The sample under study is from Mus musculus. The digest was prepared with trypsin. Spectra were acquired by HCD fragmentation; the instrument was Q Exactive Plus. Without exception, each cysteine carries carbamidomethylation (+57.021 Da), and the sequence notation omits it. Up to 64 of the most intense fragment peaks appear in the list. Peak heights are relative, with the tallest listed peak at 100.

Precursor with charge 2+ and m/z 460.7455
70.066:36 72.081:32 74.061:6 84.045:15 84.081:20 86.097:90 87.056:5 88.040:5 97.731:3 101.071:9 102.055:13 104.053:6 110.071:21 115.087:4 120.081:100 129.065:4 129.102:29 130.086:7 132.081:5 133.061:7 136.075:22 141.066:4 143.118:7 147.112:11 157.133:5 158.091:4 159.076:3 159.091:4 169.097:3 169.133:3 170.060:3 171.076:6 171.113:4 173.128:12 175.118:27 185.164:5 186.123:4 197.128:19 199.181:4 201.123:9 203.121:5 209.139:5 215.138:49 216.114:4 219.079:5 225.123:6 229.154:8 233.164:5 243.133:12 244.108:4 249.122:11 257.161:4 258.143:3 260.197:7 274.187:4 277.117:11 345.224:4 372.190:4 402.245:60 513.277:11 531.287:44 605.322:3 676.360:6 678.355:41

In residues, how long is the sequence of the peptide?
8 residues in total.

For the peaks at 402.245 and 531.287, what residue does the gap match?
With a residue mass of 129.043, glutamate (E) matches the gap of 129.042.

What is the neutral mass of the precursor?
It is 919.476 Da, since (m/z − 1.00728) × 2 gives that value.

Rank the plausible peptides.
ELFEGAVR - 99%

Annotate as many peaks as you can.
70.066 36 ?
72.081 32 imm V
74.061 6 ?
84.045 15 imm E-H2O
84.081 20 ?
86.097 90 imm L/I
87.056 5 ?
88.040 5 ?
97.731 3 ?
101.071 9 int(GA-CO)
102.055 13 a1
104.053 6 ?
110.071 21 ?
115.087 4 ?
120.081 100 imm F
129.065 4 int(GA)
129.102 29 ?
130.086 7 ?
132.081 5 ?
133.061 7 ?
136.075 22 ?
141.066 4 ?
143.118 7 int(AV-CO)
147.112 11 ?
157.133 5 ?
158.091 4 y1-NH3
159.076 3 ?
159.091 4 ?
169.097 3 ?
169.133 3 ?
170.060 3 ?
171.076 6 ?
171.113 4 int(AV)
173.128 12 ?
175.118 27 y1
185.164 5 ?
186.123 4 ?
197.128 19 ?
199.181 4 ?
201.123 9 ?
203.121 5 ?
209.139 5 ?
215.138 49 a2
216.114 4 ?
219.079 5 ?
225.123 6 b2-H2O
229.154 8 ?
233.164 5 ?
243.133 12 b2
244.108 4 ?
249.122 11 int(FE-CO)
257.161 4 y2-NH3
258.143 3 ?
260.197 7 ?
274.187 4 y2
277.117 11 int(FE)
345.224 4 y3
372.190 4 b3-H2O
402.245 60 y4
513.277 11 y5-H2O
531.287 44 y5
605.322 3 ?
676.360 6 ?
678.355 41 y6

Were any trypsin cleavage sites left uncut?
No site was missed.